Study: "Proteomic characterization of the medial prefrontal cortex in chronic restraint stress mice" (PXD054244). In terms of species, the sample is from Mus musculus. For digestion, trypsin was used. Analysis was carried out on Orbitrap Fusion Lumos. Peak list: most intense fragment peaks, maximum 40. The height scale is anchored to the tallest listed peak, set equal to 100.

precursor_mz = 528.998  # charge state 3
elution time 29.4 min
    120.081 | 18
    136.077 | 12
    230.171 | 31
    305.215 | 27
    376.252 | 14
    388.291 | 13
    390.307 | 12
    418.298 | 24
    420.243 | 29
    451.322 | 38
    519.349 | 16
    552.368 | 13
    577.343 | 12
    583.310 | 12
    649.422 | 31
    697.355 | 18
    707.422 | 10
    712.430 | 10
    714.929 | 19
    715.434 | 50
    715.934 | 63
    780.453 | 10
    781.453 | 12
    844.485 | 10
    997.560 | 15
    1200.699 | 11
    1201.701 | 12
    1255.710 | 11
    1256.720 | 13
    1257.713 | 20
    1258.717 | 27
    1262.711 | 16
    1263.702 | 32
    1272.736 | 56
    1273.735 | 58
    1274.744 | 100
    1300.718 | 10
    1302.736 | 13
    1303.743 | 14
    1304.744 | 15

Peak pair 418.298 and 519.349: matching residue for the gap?
The peaks are 101.051 apart, matching threonine (T) with residue mass 101.048.

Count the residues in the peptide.
It has 8 residues.

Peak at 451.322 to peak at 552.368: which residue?
Measured gap 101.046 versus residue mass 101.048: a match to threonine (T).

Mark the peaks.
ion	m/z
y1	451.322
y2	552.368
y3	649.422
b1	418.298
b2	519.349
b4	780.453
a1	390.307
immonium F	120.081
tag ion	305.215

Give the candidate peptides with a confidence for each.
[TMTpro]-ITFNRPTK[TMTpro] [high]

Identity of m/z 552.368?
The m/z 552.368 peak is y2, meaning the last 2 residues (TK), charge 1+.

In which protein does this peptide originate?
Enoyl-CoA delta isomerase 3, peroxisomal (Eci3, Q78JN3), residues 75 to 82 (not unique: other genes encoding it, 1).

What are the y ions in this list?
y1, y2 and y3.

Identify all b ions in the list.
b1, b2 and b4.